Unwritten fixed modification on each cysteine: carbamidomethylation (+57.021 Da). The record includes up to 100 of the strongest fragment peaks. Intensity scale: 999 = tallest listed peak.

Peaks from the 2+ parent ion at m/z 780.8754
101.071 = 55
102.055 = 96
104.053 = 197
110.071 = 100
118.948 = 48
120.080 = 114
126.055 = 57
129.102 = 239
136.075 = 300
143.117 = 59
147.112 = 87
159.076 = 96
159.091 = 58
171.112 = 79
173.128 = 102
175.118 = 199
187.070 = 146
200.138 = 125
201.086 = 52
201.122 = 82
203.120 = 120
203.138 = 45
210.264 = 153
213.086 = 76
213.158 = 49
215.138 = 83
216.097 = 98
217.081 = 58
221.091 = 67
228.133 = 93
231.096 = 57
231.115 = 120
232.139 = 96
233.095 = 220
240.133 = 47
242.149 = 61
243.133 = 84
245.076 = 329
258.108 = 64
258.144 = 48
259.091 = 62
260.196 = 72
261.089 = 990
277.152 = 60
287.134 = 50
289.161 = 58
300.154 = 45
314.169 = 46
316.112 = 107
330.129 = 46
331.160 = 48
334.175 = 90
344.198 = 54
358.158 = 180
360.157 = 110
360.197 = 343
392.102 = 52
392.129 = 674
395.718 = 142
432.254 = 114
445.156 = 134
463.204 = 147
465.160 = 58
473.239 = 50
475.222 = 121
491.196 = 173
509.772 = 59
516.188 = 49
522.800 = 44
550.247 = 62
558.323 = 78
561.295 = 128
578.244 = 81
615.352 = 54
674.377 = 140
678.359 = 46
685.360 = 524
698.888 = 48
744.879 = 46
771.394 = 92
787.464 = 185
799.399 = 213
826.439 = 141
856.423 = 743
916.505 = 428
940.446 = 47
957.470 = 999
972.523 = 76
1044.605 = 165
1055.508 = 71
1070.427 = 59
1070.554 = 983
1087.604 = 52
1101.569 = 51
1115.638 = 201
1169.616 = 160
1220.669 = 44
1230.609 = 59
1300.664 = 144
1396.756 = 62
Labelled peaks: y1 +R at 175.118 | y2 +N at 289.161 | y3 +A at 360.197 | y4 +D at 475.222 | y6 +PI at 685.360 | y7 +N at 799.399 | y8 +G at 856.423 | y9 +T at 957.470 | y10 +L at 1070.554 | y11 +V at 1169.616 | y12 +M at 1300.664 | b2 +ME at 261.089 | b3 +M at 392.129 | b4 +V at 491.196 | y9-NH3 at 940.446 | a2 at 233.095 | a4 at 463.204 | int. TG at 159.076 | int. DA at 187.070 | int. MV-CO at 203.120 | int. VL at 213.158 | int. LT at 215.138 | int. MV at 231.115 | int. IDA at 300.154 | int. MVL at 344.198 | int. EMV at 360.157 | int. EMVL at 473.239 | imm E at 102.055 | imm M at 104.053
Best hit: MEMVLTGNPIDANR
Estimated probability: 0.99
Modifications: none | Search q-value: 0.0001 | Observed mass: 1559.736 Da | Specificity: one end was not made by the enzyme | Stretches of unproven order: M1-E2, P9-I10

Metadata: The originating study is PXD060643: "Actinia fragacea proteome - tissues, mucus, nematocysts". The analysed material came from Actinia fragacea. Experimental condition: extract: SDT buffer protein extract, trypsin digest. Digestion protease: trypsin. MS/MS on Q Exactive HF, fragmentation by HCD.